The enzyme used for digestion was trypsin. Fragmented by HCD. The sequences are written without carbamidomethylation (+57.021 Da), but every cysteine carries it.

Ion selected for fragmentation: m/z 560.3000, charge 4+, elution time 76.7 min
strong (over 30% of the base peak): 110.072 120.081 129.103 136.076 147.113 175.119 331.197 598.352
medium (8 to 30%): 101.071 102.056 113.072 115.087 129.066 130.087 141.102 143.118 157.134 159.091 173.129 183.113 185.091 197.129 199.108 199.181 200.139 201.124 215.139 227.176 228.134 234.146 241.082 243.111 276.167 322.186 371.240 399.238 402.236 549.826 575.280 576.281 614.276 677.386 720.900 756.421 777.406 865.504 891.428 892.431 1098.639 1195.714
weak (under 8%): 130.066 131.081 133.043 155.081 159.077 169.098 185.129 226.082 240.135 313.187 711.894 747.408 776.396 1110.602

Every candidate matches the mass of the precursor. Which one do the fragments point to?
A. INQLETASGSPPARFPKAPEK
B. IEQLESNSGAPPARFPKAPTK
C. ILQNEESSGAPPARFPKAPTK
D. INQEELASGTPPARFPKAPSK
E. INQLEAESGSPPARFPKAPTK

D (INQEELASGTPPARFPKAPSK).

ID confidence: near certain, 99%
Assigned peaks:
y1-H2O	129.103
y11(2+)	598.352
y3	331.197
imm. F	120.081
y1	147.113
imm. E	102.056
y14(2+)	720.900
y1-NH3	130.087
y10(2+)	549.826
y4	402.236
imm. Q	101.071
b5	614.276
a2	200.139
y13(2+)	677.386
y11(3+)	399.238
y10	1098.639
y2	234.146
b2	228.134
y15(2+)	756.421
y3-H2O	313.187
y14-H2O(2+)	711.894
y15-H2O(2+)	747.408